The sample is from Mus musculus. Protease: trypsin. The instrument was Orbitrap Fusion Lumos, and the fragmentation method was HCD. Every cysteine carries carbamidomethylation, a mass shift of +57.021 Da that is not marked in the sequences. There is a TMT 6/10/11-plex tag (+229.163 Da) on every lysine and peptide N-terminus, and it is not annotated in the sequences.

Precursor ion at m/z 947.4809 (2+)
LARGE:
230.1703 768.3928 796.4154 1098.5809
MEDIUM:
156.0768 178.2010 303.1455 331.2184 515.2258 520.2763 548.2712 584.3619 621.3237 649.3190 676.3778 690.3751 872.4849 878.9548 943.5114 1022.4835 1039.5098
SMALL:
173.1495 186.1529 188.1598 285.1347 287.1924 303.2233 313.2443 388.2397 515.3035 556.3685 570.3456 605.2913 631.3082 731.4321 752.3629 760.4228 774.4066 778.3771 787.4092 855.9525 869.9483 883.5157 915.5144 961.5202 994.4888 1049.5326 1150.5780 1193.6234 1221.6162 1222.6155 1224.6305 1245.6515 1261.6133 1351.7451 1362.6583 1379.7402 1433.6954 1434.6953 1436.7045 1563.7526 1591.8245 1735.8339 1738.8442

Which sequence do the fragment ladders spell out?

Since the precursor at m/z 947.4809 has charge 2+, its neutral mass is 1892.947 Da.

y ions in order from the C-terminus, measured from water plus a proton (19.018):
y1 156.0768: +137.0590 = H
y2 303.1455: +147.0687 = F
y4 515.2258: +212.0803 = maybe D + P; order not shown
y5 872.4849: +357.2591 = K(+229.16)
y7 1098.5809: +226.0960 = maybe E + P; order not shown
y8 1245.6515: +147.0706 = F
y(n) 1563.7526: +318.1011 = residues not identified by this step
The last y ion falls 330.20 short of MH+, which corresponds to T with the terminal +229.16

b ions, from the N-terminus, starting at a proton (1.007):
b1 331.2184: +330.2111 = T with the terminal +229.16
b2 388.2397: +57.0213 = G
b3 548.2712: +160.0315 = C(+57.02)
b4 649.3190: +101.0478 = T
b(n) 1022.4835: +373.1645 = residues not identified by this step
b(n) 1379.7402: +357.2567 = K(+229.16)
b(n) 1591.8245: +212.0843 = maybe D + P; order not shown
MH+ minus water minus the last b ion: 284.12 = maybe F + H; order not shown

Partial sequence: TGCTF<gap 226.0960>K<gap 212.0843>FH.

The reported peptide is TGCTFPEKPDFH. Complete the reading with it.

- PE: calculated 226.095, observed 226.0960
- PD: calculated 212.080, observed 212.0843
The whole peptide comes to 1892.950 Da, against 1892.947 measured.

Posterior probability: 99%
What each peak is: y1 156.0768; intact tag 230.1703; y2-H2O 285.1347; y2 303.1455; a1 303.2233; b1 331.2184; b2 388.2397; y4 515.2258; a3 520.2763; b3 548.2712; int KPD 570.3456; int PEK 584.3619; a4 621.3237; b4-H2O 631.3082; b4 649.3190; b8^2 690.3751; int FPEK 731.4321; b5-H2O 778.3771; b10-H2O^2 787.4092; b10^2 796.4154; b11^2 869.9483; y5 872.4849; int PEKPDF 943.5114; a7 994.4888; b7 1022.4835; y7 1098.5809; y8 1245.6515; a8 1351.7451; b8 1379.7402; y11 1563.7526; b10 1591.8245